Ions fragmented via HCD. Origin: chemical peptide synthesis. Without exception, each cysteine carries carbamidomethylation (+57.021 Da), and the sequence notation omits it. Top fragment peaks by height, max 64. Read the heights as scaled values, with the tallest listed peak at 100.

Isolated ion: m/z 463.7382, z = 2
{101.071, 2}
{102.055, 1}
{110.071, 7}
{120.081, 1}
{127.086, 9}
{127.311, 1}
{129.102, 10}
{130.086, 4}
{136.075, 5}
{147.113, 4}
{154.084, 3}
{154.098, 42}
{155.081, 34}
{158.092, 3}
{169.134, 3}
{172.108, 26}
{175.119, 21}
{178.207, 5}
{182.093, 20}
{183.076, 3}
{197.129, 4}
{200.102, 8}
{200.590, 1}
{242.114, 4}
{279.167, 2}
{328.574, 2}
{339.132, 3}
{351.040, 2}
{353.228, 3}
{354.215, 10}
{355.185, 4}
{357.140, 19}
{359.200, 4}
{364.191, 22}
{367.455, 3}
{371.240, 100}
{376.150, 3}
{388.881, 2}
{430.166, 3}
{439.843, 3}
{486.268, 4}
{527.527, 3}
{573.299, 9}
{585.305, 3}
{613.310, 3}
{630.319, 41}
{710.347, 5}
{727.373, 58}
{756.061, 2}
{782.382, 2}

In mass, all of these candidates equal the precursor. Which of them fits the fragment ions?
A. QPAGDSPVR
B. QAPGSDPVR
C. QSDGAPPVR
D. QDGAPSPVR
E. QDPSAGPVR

Which one? B, QAPGSDPVR.

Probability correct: 99%
Peak identities:
101.071,a1
127.086,internal PG-CO
155.081,internal PG
158.092,y1-NH3
169.134,internal PV-CO
172.108,a2
175.119,y1
182.093,b2-H2O
183.076,b2-NH3
197.129,internal PV
200.102,b2
242.114,internal PGS
353.228,y3-H2O
354.215,y3-NH3
355.185,y7-H2O++
357.140,internal PGSD
364.191,y7++
371.240,y3
486.268,y4
573.299,y5
630.319,y6
710.347,y7-NH3
727.373,y7